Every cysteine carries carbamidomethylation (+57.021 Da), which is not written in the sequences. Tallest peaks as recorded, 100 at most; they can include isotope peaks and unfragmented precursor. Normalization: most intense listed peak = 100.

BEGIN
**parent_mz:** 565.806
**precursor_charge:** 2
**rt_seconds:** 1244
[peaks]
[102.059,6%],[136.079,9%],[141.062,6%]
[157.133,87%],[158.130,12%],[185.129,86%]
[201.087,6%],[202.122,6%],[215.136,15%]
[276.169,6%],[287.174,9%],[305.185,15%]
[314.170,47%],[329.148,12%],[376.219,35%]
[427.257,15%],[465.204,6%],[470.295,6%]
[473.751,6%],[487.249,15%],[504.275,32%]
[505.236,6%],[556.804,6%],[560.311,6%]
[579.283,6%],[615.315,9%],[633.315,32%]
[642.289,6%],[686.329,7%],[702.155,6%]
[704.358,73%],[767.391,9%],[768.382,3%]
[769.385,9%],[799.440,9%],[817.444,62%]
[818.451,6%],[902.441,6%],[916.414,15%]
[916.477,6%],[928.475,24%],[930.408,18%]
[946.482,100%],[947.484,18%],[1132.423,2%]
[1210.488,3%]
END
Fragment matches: 305.185: y3 +GTK | 376.219: y4 +A | 504.275: y5 +Q | 633.315: y6 +E | 704.358: y7 +A | 817.444: y8 +L | 946.482: y9 +E | 473.751: y9++ | 185.129: b2 +AI | 314.170: b3 +E | 427.257: b4 +L | 287.174: y3-H2O | 487.249: y5-NH3 | 615.315: y6-H2O | 799.440: y8-H2O | 928.475: y9-H2O | 157.133: a2 | 556.804: p-H2O++ | 201.087: int. AE | 329.148: int. AEQ | 818.451: y8 isotope | 947.484: y9 isotope
Matches:
- AIELAEQAGTK	99%
Mods: none | Calculated monoisotopic mass: 1129.5979 Da | Matched intensity: 80% | Protein's organism: Cicer arietinum | Order taken from the database: A1-I2, G9-K11

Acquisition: Sample from Cicer arietinum. Digestion enzyme: trypsin. What were the spectra measured on? TripleTOF 6600.